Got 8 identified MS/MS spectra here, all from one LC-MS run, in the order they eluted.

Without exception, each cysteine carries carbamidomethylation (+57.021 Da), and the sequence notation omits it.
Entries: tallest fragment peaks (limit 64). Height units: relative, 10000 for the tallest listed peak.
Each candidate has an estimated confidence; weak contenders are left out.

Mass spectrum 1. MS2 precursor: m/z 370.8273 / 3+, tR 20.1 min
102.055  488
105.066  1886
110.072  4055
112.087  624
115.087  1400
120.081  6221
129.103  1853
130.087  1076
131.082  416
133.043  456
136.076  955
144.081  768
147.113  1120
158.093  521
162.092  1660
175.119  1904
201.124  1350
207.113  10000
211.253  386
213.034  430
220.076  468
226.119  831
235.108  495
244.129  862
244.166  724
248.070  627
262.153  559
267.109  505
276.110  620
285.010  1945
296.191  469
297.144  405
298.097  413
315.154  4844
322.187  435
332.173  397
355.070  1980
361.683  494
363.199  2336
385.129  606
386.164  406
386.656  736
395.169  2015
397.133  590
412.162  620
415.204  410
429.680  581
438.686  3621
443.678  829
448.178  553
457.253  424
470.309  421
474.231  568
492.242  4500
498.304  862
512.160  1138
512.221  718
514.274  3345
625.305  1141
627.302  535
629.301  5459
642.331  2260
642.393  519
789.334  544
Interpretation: SFSCHETSR
Match confidence: 99%
Mods: only the fixed ones
Chemical formula: C44H67N15O17S
From protein: C4b-binding protein alpha chain (C4BPA, P04003)
What each peak is: 102.06 imm. E | 110.07 imm. H | 112.09 imm. R-NH3 | 120.08 imm. F | 133.04 imm. C(cam) | 158.09 y(1)-NH3+ | 175.12 y(1)+ | 207.11 a(2)+ | 220.08 internal SC-CO | 235.11 b(2)+ | 248.07 internal SC | 262.15 y(2)+ | 267.11 internal HE | 298.10 internal CH | 315.15 y(5)++ | 363.20 y(3)+ | 385.13 internal SCH | 386.16 y(6)-H2O++ | 386.66 y(6)-NH3++ | 395.17 y(6)++ | 429.68 y(7)-H2O++ | 438.69 y(7)++ | 474.23 y(4)-H2O+ | 492.24 y(4)+ | 512.22 y(8)++ | 629.30 y(5)+ | 789.33 y(6)+

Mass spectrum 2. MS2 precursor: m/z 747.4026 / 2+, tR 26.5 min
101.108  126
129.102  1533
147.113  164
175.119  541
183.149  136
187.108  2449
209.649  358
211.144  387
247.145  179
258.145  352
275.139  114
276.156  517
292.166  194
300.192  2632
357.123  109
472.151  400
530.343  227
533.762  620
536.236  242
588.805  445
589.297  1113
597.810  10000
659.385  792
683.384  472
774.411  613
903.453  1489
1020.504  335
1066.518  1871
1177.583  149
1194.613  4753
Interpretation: [Carbamyl]-KKKYEDEINKR
Match confidence: 85%
Lower-ranked matches: KK[Carbamyl]KYEDEINKR, 5%
Mods: carbamylation on the N-terminus
Chemical formula: C64H108N20O21
What each peak is, taking the likeliest candidate: 101.11 imm. K | 175.12 y(1)+ | 292.17 internal KY | 530.34 y(4)+ | 533.76 y(8)++ | 536.24 internal KYED | 588.81 y(9)-H2O++ | 589.30 y(9)-NH3++ | 597.81 y(9)++ | 659.39 y(5)+ | 774.41 y(6)+ | 903.45 y(7)+ | 1066.52 y(8)+ | 1177.58 y(9)-NH3+ | 1194.61 y(9)+

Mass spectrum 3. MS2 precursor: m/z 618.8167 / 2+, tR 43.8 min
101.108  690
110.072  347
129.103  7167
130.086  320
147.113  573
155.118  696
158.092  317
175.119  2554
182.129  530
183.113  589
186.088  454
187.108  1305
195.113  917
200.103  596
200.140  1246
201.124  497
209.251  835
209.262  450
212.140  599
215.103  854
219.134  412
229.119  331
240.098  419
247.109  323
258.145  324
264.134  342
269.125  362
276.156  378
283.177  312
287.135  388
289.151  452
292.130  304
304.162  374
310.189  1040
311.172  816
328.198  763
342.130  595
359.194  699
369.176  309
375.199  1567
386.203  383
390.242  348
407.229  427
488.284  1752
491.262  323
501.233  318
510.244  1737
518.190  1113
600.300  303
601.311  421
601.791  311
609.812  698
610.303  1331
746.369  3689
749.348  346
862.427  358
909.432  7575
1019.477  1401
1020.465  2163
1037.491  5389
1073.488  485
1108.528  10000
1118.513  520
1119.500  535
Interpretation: KAQYEEIAQ[Deamidated]R
Match confidence: 99%
Mods: deamidation on Q9
Chemical formula: C53H85N15O19
What each peak is: 101.11 a(1)+ | 158.09 y(1)-NH3+ | 175.12 y(1)+ | 182.13 b(2)-H2O+ | 183.11 b(2)-NH3+ | 200.10 internal AQ | 200.14 b(2)+ | 264.13 internal QY-CO | 287.14 y(2)-NH3+ | 292.13 internal QY | 304.16 y(2)+ | 310.19 b(3)-H2O+ | 311.17 b(3)-NH3+ | 328.20 b(3)+ | 375.20 y(3)+ | 488.28 y(4)+ | 491.26 b(4)+ | 510.24 y(8)-H2O++ | 600.30 y(5)-NH3+ | 609.81 prec-H2O++ | 610.30 prec-NH3++ | 746.37 y(6)+ | 749.35 b(6)+ | 862.43 b(7)+ | 909.43 y(7)+ | 1019.48 y(8)-H2O+ | 1020.47 y(8)-NH3+ | 1037.49 y(8)+ | 1108.53 y(9)+

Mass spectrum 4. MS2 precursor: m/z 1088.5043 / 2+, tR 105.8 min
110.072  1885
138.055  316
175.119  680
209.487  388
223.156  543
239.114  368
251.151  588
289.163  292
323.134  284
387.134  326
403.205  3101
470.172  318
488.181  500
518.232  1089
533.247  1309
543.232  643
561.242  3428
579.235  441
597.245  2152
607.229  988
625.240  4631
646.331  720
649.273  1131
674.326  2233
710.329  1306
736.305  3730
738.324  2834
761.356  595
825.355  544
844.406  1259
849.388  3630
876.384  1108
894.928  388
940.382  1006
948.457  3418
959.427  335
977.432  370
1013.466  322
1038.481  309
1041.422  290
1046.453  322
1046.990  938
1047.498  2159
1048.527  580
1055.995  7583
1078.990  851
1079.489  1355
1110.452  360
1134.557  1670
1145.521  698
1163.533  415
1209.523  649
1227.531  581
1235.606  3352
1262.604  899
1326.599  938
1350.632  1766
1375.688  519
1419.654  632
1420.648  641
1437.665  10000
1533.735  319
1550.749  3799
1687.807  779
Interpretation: QMQTHISDTSVVLSMDNNR
Match confidence: 90%
Mods: none
Chemical formula: C87H146N28O33S2
What each peak is: 110.07 imm. H | 175.12 y(1)+ | 223.16 internal HI-CO | 239.11 internal TH | 251.15 internal HI | 289.16 y(2)+ | 403.21 y(3)+ | 518.23 y(4)+ | 649.27 y(5)+ | 710.33 y(13)-H2O++ | 736.31 y(6)+ | 844.41 y(15)++ | 849.39 y(7)+ | 894.93 y(16)++ | 948.46 y(8)+ | 1134.56 y(10)+ | 1235.61 y(11)+ | 1350.63 y(12)+ | 1419.65 y(13)-H2O+ | 1420.65 y(13)-NH3+ | 1437.67 y(13)+ | 1533.74 y(14)-NH3+ | 1550.75 y(14)+ | 1687.81 y(15)+

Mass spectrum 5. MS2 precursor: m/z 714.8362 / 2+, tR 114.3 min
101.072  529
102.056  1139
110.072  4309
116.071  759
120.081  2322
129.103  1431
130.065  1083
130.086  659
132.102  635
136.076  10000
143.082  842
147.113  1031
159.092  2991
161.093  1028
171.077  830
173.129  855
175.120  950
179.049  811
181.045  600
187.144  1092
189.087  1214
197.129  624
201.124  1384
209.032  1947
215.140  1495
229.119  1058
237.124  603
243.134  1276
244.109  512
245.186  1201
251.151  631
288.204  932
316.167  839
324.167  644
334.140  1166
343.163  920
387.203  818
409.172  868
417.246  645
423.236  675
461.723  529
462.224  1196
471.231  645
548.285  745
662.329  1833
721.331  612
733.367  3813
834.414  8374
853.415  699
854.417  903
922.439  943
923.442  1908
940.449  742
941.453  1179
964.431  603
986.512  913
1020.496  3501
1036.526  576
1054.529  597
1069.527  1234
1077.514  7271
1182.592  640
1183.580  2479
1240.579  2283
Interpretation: STYGWTANMERI
Match confidence: 99%
Mods: none
Chemical formula: C62H93N17O20S
What each peak is: 102.06 imm. E | 132.10 y(1)+ | 136.08 imm. Y | 159.09 imm. W | 161.09 a(2)+ | 171.08 b(2)-H2O+ | 189.09 b(2)+ | 244.11 internal GW | 288.20 y(2)+ | 334.14 b(3)-H2O+ | 409.17 b(4)+ | 417.25 y(3)+ | 548.29 y(4)+ | 662.33 y(5)+ | 733.37 y(6)+ | 834.41 y(7)+ | 1020.50 y(8)+ | 1077.51 y(9)+ | 1240.58 y(10)+

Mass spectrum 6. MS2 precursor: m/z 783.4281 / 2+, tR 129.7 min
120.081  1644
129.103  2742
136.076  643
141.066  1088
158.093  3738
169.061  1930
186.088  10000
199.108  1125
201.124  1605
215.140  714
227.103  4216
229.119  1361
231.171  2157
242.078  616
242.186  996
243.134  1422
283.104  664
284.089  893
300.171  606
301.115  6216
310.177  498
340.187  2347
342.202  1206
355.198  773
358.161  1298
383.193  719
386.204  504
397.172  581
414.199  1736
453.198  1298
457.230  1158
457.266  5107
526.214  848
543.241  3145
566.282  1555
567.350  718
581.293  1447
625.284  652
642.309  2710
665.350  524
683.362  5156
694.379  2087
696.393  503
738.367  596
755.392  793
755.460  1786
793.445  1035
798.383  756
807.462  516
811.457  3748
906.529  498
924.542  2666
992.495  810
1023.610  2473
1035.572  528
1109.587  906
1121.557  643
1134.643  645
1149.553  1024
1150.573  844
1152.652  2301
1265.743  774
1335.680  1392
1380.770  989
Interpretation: NADLQ[Deamidated]VLKPEPELV
Match confidence: 99%
Mods: deamidation on Q5
Chemical formula: C70H116N16O24
From protein: Polymeric immunoglobulin receptor (PIGR, P01833)
What each peak is: 158.09 a(2)+ | 169.06 b(2)-NH3+ | 186.09 b(2)+ | 199.11 internal PE-CO | 201.12 internal DL-CO | 215.14 internal LQ[Deamidated]-CO | 227.10 internal PE | 229.12 internal DL | 231.17 y(2)+ | 242.19 internal LK | 243.13 internal LQ[Deamidated] | 283.10 b(3)-H2O+ | 284.09 b(3)-NH3+ | 301.12 b(3)+ | 340.19 internal PEL | 342.20 y(3)-H2O+ | 355.20 internal KPE | 358.16 internal DLQ[Deamidated] | 386.20 a(4)+ | 397.17 b(4)-NH3+ | 414.20 b(4)+ | 453.20 internal PEPE | 457.23 internal DLQ[Deamidated]V | 457.27 y(4)+ | 526.21 b(5)-NH3+ | 543.24 b(5)+ | 566.28 internal PEPEL | 625.28 b(6)-NH3+ | 642.31 b(6)+ | 665.35 y(6)-H2O+ | 683.36 y(6)+ | 738.37 b(7)-NH3+ | 755.39 b(7)+ | 793.45 y(7)-H2O+ | 811.46 y(7)+ | 906.53 y(8)-H2O+ | 924.54 y(8)+ | 1023.61 y(9)+ | 1109.59 b(10)+ | 1134.64 y(10)-H2O+ | 1152.65 y(10)+ | 1265.74 y(11)+ | 1335.68 b(12)+ | 1380.77 y(12)+

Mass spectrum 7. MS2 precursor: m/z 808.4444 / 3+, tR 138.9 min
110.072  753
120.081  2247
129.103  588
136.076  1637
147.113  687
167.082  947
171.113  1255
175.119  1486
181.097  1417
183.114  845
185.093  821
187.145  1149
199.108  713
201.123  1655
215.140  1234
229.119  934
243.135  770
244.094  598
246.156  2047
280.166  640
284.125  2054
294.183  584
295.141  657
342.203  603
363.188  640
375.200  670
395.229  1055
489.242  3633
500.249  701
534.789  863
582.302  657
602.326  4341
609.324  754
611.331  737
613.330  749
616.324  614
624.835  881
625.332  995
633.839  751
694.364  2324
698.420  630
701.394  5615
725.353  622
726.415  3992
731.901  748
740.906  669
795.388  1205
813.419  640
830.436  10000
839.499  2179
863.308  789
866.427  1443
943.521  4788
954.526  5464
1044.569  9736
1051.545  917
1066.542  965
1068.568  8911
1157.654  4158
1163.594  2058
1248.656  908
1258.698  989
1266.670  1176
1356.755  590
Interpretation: VERDIILDNPTLTLEVLNEAR
Match confidence: 99%
Mods: none
Chemical formula: C105H179N29O36
From protein: Protein-glutamine gamma-glutamyltransferase E (TGM3, Q08188)
What each peak is: 171.11 internal PT-CO | 175.12 y(1)+ | 181.10 internal PT-H2O | 187.15 internal TL-CO | 199.11 internal PT | 201.12 a(2)+ | 215.14 internal TL | 229.12 b(2)+ | 243.14 internal LE | 244.09 internal NE | 246.16 y(2)+ | 342.20 internal DII | 375.20 y(3)+ | 489.24 y(4)+ | 500.25 b(4)+ | 534.79 b(9)++ | 602.33 y(5)+ | 613.33 b(5)+ | 624.84 b(11)-H2O++ | 625.33 b(11)-NH3++ | 633.84 b(11)++ | 698.42 a(6)+ | 701.39 y(6)+ | 726.42 b(6)+ | 731.90 b(13)-H2O++ | 740.91 b(13)++ | 830.44 y(7)+ | 839.50 b(7)+ | 943.52 y(8)+ | 954.53 b(8)+ | 1044.57 y(9)+ | 1051.55 b(9)-NH3+ | 1068.57 b(9)+ | 1157.65 y(10)+ | 1248.66 b(11)-H2O+ | 1258.70 y(11)+ | 1266.67 b(11)+

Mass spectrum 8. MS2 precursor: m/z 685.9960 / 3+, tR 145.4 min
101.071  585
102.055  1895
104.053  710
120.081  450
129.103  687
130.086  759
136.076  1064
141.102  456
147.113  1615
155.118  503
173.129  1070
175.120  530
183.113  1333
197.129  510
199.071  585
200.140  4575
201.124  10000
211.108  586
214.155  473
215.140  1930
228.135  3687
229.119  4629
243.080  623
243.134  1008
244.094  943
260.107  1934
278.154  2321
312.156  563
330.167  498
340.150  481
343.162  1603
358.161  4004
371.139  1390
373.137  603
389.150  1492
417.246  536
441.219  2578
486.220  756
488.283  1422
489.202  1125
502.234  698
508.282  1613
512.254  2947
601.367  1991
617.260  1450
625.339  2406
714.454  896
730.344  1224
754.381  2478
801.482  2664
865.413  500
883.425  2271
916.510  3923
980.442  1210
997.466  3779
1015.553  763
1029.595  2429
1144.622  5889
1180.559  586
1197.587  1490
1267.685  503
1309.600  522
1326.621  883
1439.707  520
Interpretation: DLEMQIESLNEELAYMK
Match confidence: 99%
Mods: none
Chemical formula: C88H142N20O32S2
What each peak is: 101.07 imm. Q | 102.06 imm. E | 104.05 imm. M | 129.10 y(1)-H2O+ | 130.09 y(1)-NH3+ | 136.08 imm. Y | 147.11 y(1)+ | 200.14 internal LN-CO | 201.12 a(2)+ | 211.11 b(2)-H2O+ | 215.14 internal LE-CO | 228.14 internal LN | 229.12 b(2)+ | 243.13 internal LE | 244.09 internal NE | 260.11 internal MQ | 278.15 y(2)+ | 330.17 a(3)+ | 340.15 b(3)-H2O+ | 358.16 b(3)+ | 371.14 internal EMQ-H2O | 373.14 internal NEE | 389.15 internal EMQ | 441.22 y(3)+ | 486.22 internal LNEE | 489.20 b(4)+ | 502.23 internal LEMQ | 512.25 y(4)+ | 617.26 b(5)+ | 625.34 y(5)+ | 730.34 b(6)+ | 754.38 y(6)+ | 865.41 y(7)-H2O+ | 883.43 y(7)+ | 980.44 y(8)-NH3+ | 997.47 y(8)+ | 1180.56 y(10)-NH3+ | 1197.59 y(10)+ | 1309.60 y(11)-NH3+ | 1326.62 y(11)+ | 1439.71 y(12)+

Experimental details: In terms of species, the sample is from Homo sapiens. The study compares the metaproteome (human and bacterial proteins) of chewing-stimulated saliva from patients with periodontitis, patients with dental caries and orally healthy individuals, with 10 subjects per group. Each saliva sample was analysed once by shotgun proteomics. Sample conditions: material: stimulated saliva; extract: LysC and trypsin digest; method: nano-LC C18 reversed phase, Q Exactive HF, top12 DDA HCD. Note that fragmentation was by HCD.